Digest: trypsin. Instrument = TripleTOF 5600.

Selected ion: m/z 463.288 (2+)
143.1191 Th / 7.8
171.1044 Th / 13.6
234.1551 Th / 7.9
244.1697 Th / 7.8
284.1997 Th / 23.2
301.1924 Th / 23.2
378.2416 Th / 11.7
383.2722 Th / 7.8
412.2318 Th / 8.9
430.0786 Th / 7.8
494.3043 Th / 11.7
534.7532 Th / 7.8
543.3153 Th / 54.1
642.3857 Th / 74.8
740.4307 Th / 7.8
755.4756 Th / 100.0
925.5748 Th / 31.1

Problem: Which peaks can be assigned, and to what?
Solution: 244.1697: y2 | 301.1924: y3 | 543.3153: y5 | 642.3857: y6 | 755.4756: y7 | 378.2416: y7++ | 284.1997: b3 | 383.2722: b4 | 412.2318: y4-H2O | 143.1191: a2

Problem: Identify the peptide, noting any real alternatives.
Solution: GLLVLEGPK, firm, 99%

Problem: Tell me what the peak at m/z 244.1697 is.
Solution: The ion at m/z 244.1697 is y2, corresponding to the last 2 residues (PK), charge 1+.

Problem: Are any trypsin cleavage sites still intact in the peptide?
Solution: It has none.

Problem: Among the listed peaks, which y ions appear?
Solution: y2, y3, y5, y6 and y7.